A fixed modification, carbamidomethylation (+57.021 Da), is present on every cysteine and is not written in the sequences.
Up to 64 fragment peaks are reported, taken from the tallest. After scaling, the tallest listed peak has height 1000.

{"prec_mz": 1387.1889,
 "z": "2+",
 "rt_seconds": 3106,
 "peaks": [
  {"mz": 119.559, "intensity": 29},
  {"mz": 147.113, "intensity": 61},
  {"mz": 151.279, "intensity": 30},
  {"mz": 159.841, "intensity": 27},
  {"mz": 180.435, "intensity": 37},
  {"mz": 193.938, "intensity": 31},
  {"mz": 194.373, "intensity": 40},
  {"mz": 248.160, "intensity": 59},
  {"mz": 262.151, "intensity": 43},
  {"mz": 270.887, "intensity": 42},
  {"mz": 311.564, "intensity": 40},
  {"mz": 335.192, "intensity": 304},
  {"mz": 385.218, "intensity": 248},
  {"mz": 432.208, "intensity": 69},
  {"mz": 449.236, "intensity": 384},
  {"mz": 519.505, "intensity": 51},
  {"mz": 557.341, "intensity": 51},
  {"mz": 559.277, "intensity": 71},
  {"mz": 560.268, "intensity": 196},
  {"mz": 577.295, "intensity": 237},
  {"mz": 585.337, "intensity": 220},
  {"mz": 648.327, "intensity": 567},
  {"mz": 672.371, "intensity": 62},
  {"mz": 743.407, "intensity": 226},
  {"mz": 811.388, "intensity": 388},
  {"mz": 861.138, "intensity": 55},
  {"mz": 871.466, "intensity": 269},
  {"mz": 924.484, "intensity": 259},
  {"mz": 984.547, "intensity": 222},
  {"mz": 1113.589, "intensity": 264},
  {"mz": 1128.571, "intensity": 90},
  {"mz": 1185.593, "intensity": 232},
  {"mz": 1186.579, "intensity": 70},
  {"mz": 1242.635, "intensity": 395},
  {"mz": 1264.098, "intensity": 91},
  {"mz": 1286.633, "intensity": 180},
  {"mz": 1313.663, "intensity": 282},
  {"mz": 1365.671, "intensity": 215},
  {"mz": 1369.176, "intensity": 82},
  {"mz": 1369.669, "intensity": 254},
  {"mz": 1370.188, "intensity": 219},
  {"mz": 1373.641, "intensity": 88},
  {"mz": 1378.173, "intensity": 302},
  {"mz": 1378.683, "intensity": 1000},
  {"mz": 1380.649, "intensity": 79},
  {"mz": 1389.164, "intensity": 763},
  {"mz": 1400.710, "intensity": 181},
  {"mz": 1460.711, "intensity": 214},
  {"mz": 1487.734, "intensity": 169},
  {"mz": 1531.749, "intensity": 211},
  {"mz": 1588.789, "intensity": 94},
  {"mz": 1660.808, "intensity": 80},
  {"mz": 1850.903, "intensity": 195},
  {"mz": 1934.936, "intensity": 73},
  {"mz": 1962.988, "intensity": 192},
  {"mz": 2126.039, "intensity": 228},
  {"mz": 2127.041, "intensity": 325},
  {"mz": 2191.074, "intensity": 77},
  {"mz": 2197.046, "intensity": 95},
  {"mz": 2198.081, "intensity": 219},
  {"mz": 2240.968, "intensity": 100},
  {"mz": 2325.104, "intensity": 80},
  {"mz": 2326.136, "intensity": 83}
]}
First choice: RVESISAQLEEASSTGGFLYAQNSTK (confidence 0.99)
Modified residues: none | Monoisotopic mass: 2772.3566 Da | Explained intensity: 74% | Bond coverage: 21 of 25 | Source protein: Kv channel-interacting protein 4 (KCNIP4, Q6PIL6) | Location: 5-30 | Observed mass: 2772.363 Da | Order not fixed by the main ion series: R1-E3, S4-I5, G17-F18
What each peak is: {"y1 +K": 147.11, "y2 +T": 248.16, "y3 +S": 335.19, "y4 +N": 449.24, "y5 +Q": 577.30, "y6 +A": 648.33, "y7 +Y": 811.39, "y8 +L": 924.48, "y10 +GF": 1128.57, "y11 +G": 1185.59, "y12 +T": 1286.63, "y14 +SS": 1460.71, "y15 +A": 1531.75, "y16 +E": 1660.81, "b3 +RVE": 385.22, "b5 +SI": 585.34, "b6 +S": 672.37, "b7 +A": 743.41, "b8 +Q": 871.47, "b9 +L": 984.55, "b10 +E": 1113.59, "b11 +E": 1242.64, "b12 +A": 1313.66, "b13 +S": 1400.71, "b14 +S": 1487.73, "b15 +T": 1588.79, "b19": 1962.99, "b20 +Y": 2126.04, "b21 +A": 2197.05, "b22 +Q": 2325.10, "y4-NH3": 432.21, "y5-H2O": 559.28, "y5-NH3": 560.27, "y23-NH3++": 1186.58, "a5": 557.34, "prec-H2O++": 1378.17, "prec-NH3++": 1378.68, "b20 13C": 2127.04}

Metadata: The origin of the sample is Homo sapiens. The digest was prepared with trypsin. For these spectra the fragmentation method was HCD.